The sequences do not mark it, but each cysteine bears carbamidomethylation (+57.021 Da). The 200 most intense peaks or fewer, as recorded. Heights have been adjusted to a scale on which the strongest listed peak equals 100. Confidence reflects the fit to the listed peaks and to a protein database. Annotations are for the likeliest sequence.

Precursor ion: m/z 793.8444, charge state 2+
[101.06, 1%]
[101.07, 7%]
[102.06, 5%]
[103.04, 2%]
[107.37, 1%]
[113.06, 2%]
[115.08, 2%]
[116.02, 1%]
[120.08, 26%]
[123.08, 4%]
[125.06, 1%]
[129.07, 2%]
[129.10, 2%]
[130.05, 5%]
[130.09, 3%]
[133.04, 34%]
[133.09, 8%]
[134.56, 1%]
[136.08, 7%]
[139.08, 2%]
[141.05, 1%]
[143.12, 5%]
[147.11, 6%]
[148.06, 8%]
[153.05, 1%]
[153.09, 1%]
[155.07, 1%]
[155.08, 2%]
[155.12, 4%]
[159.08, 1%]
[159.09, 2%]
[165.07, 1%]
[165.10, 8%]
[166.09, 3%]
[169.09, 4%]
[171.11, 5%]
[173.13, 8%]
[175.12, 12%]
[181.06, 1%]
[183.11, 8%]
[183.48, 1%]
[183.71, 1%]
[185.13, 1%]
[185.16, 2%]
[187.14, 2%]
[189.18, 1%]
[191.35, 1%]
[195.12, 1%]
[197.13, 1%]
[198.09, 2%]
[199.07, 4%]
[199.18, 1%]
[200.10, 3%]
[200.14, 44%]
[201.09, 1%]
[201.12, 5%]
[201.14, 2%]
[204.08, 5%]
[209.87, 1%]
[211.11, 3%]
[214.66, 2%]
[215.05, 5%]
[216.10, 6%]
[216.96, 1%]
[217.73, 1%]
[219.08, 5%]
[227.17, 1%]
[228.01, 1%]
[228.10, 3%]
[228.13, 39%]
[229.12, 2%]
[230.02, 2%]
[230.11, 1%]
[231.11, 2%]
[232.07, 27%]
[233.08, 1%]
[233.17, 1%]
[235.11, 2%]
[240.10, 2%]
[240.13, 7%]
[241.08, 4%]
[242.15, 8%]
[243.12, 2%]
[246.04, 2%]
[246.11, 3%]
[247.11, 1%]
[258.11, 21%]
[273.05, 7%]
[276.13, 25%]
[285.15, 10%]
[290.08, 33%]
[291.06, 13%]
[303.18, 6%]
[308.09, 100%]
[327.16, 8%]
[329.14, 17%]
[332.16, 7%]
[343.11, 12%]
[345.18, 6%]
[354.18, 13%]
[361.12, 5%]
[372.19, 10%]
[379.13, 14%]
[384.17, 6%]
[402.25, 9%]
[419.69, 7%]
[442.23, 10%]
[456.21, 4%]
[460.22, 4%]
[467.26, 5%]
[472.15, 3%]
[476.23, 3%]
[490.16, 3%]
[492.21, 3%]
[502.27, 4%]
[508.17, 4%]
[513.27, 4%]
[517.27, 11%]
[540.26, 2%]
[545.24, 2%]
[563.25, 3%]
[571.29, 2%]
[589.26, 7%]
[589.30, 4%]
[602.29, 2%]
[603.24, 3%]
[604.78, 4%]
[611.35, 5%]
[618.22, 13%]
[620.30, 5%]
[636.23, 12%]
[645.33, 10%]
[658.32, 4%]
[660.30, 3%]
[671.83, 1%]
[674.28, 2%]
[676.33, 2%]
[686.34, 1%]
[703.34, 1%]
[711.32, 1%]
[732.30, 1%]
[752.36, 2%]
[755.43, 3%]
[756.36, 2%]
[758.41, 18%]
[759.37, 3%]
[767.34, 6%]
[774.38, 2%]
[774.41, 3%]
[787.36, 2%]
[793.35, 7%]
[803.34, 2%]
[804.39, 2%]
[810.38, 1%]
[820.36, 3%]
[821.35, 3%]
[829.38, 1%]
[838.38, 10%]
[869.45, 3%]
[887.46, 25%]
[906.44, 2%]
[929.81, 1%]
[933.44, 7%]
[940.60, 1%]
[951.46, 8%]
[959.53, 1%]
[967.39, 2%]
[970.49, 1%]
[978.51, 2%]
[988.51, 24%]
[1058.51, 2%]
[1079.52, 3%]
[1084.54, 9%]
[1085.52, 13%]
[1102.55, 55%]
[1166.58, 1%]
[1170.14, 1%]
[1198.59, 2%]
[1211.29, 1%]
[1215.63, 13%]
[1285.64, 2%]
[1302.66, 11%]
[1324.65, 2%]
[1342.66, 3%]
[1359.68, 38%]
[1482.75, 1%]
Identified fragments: 148.06 = y1 | 308.09 = y2 | 379.13 = y3 | 508.17 = y4 | 636.23 = y5 | 967.39 = y8 | 276.13 = b2 | 620.30 = b6 | 767.34 = b7 | 838.38 = b8 | 951.46 = b9 | 1079.52 = b10 | 130.05 = y1-18 | 290.08 = y2-18 | 361.12 = y3-18 | 490.16 = y4-18 | 618.22 = y5-18 | 602.29 = b6-18 | 703.34 = b7-64 | 774.38 = b8-64 | 821.35 = b8-17 | 887.46 = b9-64 | 810.38 = a8 | 228.10 = SSA-18 internal | 246.11 = SSA internal | 329.14 = QEA internal | 332.16 = M(+15.99)AL internal | 345.18 = SSAV internal | 442.23 = ALQE internal | 460.22 = M(+15.99)ALQ internal | 101.07 = imm Q | 102.06 = imm E | 120.08 = imm F | 133.04 = imm C(cam) | 247.11 = SSA internal+i
Peptide: FQSSAVM(+15.99)ALQEACE - high
Elemental formula: C65H103N17O25S2
Monoisotopic mass: 1585.6752 Da
Precursor error: -0.6 ppm
Share of listed intensity explained: 35%
Backbone bonds with an ion: 9 of 13
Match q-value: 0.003
Observed mass: 1585.674 Da
Order taken from the database: F1-Q2, S3-V6

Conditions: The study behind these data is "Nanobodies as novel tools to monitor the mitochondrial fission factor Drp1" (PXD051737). Material from Homo sapiens was analysed. Sample details: strain: U2OS; material: cell lysate pull-down (bound fraction); extract: nanotrap immunoprecipitation. Cleaved with trypsin. Acquired on Q Exactive HF. The software merged each recognised isotope cluster into one peak at charge 1.